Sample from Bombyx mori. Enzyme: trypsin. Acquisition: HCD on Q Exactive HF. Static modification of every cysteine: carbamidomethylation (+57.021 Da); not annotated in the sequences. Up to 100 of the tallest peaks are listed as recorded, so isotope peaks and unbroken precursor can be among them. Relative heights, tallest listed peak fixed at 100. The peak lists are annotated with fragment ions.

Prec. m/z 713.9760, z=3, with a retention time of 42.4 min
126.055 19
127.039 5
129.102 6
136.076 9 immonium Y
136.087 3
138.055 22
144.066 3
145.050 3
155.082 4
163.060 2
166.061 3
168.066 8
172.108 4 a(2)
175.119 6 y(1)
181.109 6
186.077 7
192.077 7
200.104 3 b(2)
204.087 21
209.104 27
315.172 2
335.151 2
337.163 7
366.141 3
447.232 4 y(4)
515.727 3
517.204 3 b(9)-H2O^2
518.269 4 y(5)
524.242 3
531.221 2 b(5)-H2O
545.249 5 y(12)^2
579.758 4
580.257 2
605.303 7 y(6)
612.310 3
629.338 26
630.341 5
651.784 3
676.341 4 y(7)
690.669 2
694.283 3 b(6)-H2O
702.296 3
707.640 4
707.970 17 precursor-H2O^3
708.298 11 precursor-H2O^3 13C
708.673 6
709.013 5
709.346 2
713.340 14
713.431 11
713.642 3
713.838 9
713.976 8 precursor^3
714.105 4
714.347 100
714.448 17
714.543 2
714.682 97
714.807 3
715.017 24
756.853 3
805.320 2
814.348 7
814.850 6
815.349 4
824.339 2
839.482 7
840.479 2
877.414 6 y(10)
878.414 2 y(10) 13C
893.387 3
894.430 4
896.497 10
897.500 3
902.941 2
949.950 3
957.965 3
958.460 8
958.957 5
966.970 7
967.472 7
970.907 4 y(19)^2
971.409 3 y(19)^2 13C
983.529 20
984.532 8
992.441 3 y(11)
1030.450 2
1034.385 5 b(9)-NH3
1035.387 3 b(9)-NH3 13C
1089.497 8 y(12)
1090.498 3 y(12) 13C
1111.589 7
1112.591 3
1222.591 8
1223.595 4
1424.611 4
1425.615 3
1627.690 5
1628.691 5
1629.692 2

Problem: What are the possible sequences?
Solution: QAYADYHSDPN[Deamidated]GGSASAGQSR [0.99]

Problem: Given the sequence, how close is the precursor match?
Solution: Calculation gives m/z 713.9703, hence an error of +8.0 ppm.

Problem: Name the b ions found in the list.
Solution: b2.